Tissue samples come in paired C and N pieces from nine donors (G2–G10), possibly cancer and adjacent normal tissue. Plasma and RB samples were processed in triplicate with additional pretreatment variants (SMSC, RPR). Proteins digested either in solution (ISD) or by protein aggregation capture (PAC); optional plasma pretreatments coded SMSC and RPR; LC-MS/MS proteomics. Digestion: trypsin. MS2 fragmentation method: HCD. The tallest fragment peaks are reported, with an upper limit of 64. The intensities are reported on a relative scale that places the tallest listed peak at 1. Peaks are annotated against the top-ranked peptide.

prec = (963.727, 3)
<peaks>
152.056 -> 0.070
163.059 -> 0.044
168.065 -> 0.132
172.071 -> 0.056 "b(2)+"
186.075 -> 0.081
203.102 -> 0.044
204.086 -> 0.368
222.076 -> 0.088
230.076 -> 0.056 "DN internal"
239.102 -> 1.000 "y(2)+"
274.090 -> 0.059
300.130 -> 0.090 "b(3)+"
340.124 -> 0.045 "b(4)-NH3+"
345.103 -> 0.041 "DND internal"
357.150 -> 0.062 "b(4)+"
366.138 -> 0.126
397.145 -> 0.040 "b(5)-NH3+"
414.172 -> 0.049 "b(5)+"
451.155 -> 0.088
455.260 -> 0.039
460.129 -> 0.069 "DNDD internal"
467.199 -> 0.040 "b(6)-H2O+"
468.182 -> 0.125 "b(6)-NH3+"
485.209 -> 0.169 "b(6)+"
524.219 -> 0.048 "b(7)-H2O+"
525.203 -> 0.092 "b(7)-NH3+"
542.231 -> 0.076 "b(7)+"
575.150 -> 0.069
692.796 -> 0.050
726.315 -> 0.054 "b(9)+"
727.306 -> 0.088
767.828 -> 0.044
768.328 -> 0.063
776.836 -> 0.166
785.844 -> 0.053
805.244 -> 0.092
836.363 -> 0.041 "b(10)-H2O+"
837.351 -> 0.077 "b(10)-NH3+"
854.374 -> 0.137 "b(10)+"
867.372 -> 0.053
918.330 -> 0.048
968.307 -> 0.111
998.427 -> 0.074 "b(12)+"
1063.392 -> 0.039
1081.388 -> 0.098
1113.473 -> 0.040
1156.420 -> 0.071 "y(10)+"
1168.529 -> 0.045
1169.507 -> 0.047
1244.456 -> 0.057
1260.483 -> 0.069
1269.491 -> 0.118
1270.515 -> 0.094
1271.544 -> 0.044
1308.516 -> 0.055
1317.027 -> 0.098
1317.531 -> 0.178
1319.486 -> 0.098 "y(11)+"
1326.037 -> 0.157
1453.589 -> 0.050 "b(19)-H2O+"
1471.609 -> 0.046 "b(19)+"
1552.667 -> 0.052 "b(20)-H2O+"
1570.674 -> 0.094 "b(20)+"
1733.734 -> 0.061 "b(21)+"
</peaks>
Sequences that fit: {"GNQGGAGPSQGSGGGTGGSVYTEDNDDDLYG": "probable"}
Formula: C115H169N35O53 | Monoisotopic mass: 2888.1605 Da | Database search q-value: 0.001 | Precursor neutral mass: 2888.159 Da